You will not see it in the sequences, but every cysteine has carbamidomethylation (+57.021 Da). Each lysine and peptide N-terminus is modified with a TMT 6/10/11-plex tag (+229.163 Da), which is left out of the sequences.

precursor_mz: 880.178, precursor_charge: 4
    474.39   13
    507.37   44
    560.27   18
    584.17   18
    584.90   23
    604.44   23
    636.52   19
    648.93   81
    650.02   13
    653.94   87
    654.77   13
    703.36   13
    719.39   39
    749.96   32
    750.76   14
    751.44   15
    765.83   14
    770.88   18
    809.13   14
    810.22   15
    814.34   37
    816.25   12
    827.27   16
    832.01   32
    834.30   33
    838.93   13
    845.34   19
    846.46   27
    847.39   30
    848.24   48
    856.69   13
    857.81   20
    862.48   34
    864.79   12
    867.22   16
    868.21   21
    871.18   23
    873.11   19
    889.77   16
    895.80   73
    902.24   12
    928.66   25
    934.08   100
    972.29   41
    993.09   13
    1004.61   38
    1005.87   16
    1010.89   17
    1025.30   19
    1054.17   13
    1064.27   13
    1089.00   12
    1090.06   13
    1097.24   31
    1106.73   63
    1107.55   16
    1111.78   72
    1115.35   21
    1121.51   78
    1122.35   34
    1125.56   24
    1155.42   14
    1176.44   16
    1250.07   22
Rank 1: QMDDDKDGGIEVEESDEFIREDMK 99%
Mods: only the fixed ones
Elemental formula: C139[13C]12H240N33[15N]3O55S2
Monoisotopic mass: 3516.6845 Da
Matched intensity: 47%
Backbone bonds with an ion: 12 of 23
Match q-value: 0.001
Residues whose order the peaks leave open: Q1-D3, K6-D7, G8-I10, V12-E14, F18-R20, E21-D22, M23-K24
Peak assignments: 507.37 = y2 | 604.44 = b3 | 648.93 = y8^2 | 653.94 = b7^2 | 719.39 = b4 | 749.96 = y10^2 | 751.44 = y4 | 832.01 = b11^2 | 834.30 = b5 | 895.80 = y19^3 | 928.66 = y13^2 | 934.08 = y20^3 | 972.29 = y21^3 | 993.09 = y14^2 | 1010.89 = b14^2 or y22^3 | 1054.17 = b15^2 | 1106.73 = y17^2 | 1111.78 = b16^2 | 1176.44 = b17^2

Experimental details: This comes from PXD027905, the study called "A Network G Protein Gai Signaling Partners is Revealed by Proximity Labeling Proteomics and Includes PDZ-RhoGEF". Taxonomy: Homo sapiens. Digest: trypsin. MS/MS on Orbitrap Fusion, fragmentation by CID. Fragment masses are of low resolution, good to about 0.5 m/z.